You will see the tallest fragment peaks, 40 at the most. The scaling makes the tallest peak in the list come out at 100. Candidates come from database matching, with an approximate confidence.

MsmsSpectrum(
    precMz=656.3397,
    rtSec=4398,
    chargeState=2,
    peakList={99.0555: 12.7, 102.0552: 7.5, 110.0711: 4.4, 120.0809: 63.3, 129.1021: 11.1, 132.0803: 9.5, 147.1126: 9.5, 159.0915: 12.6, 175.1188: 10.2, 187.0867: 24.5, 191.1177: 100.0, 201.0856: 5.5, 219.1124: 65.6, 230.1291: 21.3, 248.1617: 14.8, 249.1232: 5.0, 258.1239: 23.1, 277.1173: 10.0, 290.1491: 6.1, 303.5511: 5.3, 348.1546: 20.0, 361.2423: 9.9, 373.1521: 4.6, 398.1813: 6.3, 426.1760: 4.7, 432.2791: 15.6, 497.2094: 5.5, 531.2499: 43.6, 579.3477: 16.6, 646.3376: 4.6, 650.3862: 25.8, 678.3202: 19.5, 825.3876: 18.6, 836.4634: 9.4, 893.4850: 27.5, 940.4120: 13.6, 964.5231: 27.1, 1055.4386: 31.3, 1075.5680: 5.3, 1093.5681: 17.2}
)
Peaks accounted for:
147.11 y1 +K
248.16 y2 +T
361.24 y3 +L
432.28 y4 +A
579.35 y5 +F
650.39 y6 +A
836.46 y7 +W
893.49 y8 +G
964.52 y9 +A
1093.57 y10 +E
219.11 b2 +AF
348.15 b3 +E
129.10 y1-H2O
191.12 a2
201.09 int. EA
249.12 int. FE-CO
277.12 int. FE
290.15 int. AFA
102.06 immonium E
120.08 immonium F
159.09 immonium W
Best hit: AFEAGWAFALTK, probability 0.99
Molecular formula: C64H90N14O16
Calculated mass: 1310.6659 Da
Precursor error: -0.8 ppm
Cleavages seen: 10 of 11
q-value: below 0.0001
Source protein: Dihydropyrimidine dehydrogenase [NADP(+)] (DPYD, Q28007)
Residues: 563-574
Order taken from the database: A1-F2
Probable co-eluting peptide: AWDDFFPGSDR (2+, m/z 656.78): y1 175.12, b2 258.12, b3 373.15, y5 531.25, y6 678.32, y7 825.39, y8 940.41, y9 1055.44

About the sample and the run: The sample was sourced from Bos taurus. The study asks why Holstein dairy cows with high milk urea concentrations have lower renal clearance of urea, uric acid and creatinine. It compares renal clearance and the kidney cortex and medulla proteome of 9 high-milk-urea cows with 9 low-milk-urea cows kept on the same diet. Experimental condition: strain: German Holstein; material: kidney cortex and medulla; medium: total mixed ration, 15% crude protein. Enzymatic digestion was performed using trypsin. Instrument for these spectra: Q Exactive HF.